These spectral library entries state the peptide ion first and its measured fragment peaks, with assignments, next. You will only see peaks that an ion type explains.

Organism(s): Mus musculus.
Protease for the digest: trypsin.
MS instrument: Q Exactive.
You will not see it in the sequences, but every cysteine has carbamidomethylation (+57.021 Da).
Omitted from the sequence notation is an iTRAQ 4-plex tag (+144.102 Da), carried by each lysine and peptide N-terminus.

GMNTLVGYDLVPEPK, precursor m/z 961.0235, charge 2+
[388.267, 100] "y2+"|[291.215, 30] "y1+"|[548.262, 26] "b4+"|[447.213, 22] "b3+"
[614.365, 21] "y4+"|[530.251, 20] "b4-H2O+"|[661.346, 20] "b5+"|[145.109, 14] "whole tag"
[760.414, 14] "b6+"|[1095.526, 9] "b9+"|[499.300, 9] "y3-H2O+"|[633.351, 8] "a5+"
[333.171, 8] "b2+"|[202.130, 7] "b1+"|[136.075, 7] "immonium Y"|[520.267, 7] "a4+"
[817.440, 6] "b7+"|[643.333, 6] "b5-H2O+"|[336.118, 5] "internal GYD"|[227.102, 4] "internal PE"
[174.135, 4] "a1+"|[419.219, 4] "a3+"|[517.311, 3] "y3+"|[305.177, 3] "a2+"
[199.107, 2] "internal PE-CO"|[370.255, 2] "y2-H2O+"|[435.187, 2] "internal VGYD"
ID confidence: secure

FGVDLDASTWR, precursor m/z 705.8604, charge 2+
[175.119, 100] "y1+"|[620.315, 82] "y5+"|[145.108, 71] "whole tag"|[120.081, 49] "immonium F"
[159.092, 46] "immonium W"|[848.426, 40] "y7+"|[563.294, 38] "b4+"|[1119.541, 36] "y10+"
[963.454, 26] "y8+"|[791.407, 23] "b6+"|[420.272, 20] "a3+"|[158.092, 19] "y1-NH3+"
[292.177, 18] "b1+"|[448.268, 18] "b3+"|[735.344, 17] "y6+"|[344.171, 15] "y2-NH3+"
[349.199, 10] "b2+"|[264.183, 10] "a1+"|[862.443, 9] "b7+"|[1062.521, 9] "y9+"
ID confidence: secure

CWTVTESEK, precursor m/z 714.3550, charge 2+
[291.215, 100] "y1+"|[145.108, 64] "whole tag"|[507.289, 43] "y3+"|[402.245, 41] "y2-H2O+"
[737.381, 37] "y5+"|[305.140, 37] "b1+"|[574.257, 26] "b3-H2O+"|[277.144, 23] "a1+"
[836.449, 17] "y6+"|[937.498, 15] "y7+"|[636.333, 15] "y4+"|[420.258, 12] "y2+"
[491.220, 12] "b2+"|[592.266, 11] "b3+"|[1123.572, 11] "y8+"|[719.371, 7] "y5-H2O+"
[618.322, 7] "y4-H2O+"|[691.332, 6] "b4+"
ID confidence: secure